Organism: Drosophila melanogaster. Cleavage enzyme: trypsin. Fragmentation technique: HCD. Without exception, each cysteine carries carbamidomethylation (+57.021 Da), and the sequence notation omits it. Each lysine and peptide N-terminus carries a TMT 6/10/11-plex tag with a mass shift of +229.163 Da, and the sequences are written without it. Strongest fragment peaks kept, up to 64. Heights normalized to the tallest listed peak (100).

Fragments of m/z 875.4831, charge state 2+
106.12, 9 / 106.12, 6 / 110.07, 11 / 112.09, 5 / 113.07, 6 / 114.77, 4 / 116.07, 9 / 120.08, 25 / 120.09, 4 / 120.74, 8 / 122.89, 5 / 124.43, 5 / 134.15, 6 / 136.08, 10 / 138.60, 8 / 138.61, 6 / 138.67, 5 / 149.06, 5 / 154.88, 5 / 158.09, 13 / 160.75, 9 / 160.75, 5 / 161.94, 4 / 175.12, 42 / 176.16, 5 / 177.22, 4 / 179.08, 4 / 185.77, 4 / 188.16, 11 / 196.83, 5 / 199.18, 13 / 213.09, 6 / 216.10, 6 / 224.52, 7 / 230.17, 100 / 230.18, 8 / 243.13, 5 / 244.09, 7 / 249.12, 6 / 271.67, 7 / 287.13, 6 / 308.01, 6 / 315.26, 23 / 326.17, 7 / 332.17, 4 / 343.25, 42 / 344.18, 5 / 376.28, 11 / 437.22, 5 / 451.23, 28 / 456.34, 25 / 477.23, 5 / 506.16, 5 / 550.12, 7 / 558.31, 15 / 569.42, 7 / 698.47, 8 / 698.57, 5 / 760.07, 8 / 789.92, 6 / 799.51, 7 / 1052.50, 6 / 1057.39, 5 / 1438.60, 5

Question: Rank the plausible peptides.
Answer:
1) LLIETLTNGDFER, secure

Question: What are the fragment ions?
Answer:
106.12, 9 unassigned / 106.12, 6 unassigned / 110.07, 11 unassigned / 112.09, 5 imm(R-NH3) / 113.07, 6 unassigned / 114.77, 4 unassigned / 116.07, 9 unassigned / 120.08, 25 imm(F) / 120.09, 4 unassigned / 120.74, 8 unassigned / 122.89, 5 unassigned / 124.43, 5 unassigned / 134.15, 6 unassigned / 136.08, 10 unassigned / 138.60, 8 unassigned / 138.61, 6 unassigned / 138.67, 5 unassigned / 149.06, 5 unassigned / 154.88, 5 unassigned / 158.09, 13 y1-NH3 / 160.75, 9 unassigned / 160.75, 5 unassigned / 161.94, 4 unassigned / 175.12, 42 y1 / 176.16, 5 unassigned / 177.22, 4 unassigned / 179.08, 4 unassigned / 185.77, 4 unassigned / 188.16, 11 unassigned / 196.83, 5 unassigned / 199.18, 13 unassigned / 213.09, 6 unassigned / 216.10, 6 unassigned / 224.52, 7 unassigned / 230.17, 100 cleaved tag / 230.18, 8 unassigned / 243.13, 5 unassigned / 244.09, 7 unassigned / 249.12, 6 unassigned / 271.67, 7 unassigned / 287.13, 6 y2-NH3 / 308.01, 6 unassigned / 315.26, 23 a1 / 326.17, 7 internal-IET-H2O / 332.17, 4 unassigned / 343.25, 42 b1 / 344.18, 5 internal-IET / 376.28, 11 unassigned / 437.22, 5 unassigned / 451.23, 28 y3 / 456.34, 25 b2 / 477.23, 5 unassigned / 506.16, 5 unassigned / 550.12, 7 unassigned / 558.31, 15 unassigned / 569.42, 7 b3 / 698.47, 8 b4 / 698.57, 5 unassigned / 760.07, 8 unassigned / 789.92, 6 unassigned / 799.51, 7 b5 / 1052.50, 6 y9 / 1057.39, 5 unassigned / 1438.60, 5 unassigned

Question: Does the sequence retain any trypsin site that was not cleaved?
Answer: Missed sites: 0.

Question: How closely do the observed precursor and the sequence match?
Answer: Calculation gives m/z 875.4829, hence an error of +0.3 ppm.

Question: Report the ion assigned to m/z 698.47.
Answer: Peak m/z 698.47 -> b4: the first 4 residues (LLIE), charge 1+.